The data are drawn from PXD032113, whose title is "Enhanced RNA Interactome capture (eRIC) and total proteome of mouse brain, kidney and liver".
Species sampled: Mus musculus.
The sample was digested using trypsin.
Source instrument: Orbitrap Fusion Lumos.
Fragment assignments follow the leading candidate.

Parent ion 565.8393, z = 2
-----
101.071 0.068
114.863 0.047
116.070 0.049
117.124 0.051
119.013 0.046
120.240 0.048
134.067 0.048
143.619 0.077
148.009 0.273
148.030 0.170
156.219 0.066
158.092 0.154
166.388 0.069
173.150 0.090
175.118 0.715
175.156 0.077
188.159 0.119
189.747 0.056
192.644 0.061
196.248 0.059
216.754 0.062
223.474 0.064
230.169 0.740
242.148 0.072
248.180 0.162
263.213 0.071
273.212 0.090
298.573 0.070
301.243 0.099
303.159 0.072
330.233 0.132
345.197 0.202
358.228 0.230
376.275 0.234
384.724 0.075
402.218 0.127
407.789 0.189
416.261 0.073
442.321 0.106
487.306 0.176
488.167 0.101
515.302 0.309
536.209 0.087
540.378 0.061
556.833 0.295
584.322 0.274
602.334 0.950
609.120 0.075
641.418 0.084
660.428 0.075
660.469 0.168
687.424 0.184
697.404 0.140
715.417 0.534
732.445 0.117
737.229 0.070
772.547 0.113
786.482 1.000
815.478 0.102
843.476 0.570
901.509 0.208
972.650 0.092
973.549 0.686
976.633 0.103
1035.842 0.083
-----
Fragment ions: y1 +R = 175.118; y3 +QL = 416.261; y7 = 786.482; b1 +(tmt)-D = 345.197; b2 +G = 402.218; b3 +L = 515.302; b4 +S = 602.334; b5 +L = 715.417; b6 +Q = 843.476; y1-NH3 = 158.092; b4-H2O = 584.322; b5-H2O = 697.404; a3 = 487.306; a5 = 687.424; a6 = 815.478; precursor-H2O++ = 556.833; int LQ = 242.148; Imm-Q = 101.071; cleaved tag = 230.169
Hits:
1. (tmt)-DGLSLQLR - 0.99
Molecular formula: C46[13C]4H88N13[15N]O15 | Calculated mass: 1129.6658 Da | Precursor error: -1.6 ppm | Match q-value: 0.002 | Protein: Ral GTPase-activating protein subunit alpha-1 (Ralgapa1, Q6GYP7) | Position in protein: 1654-1661 | Species: Mus musculus | Neutral mass: 1129.664 Da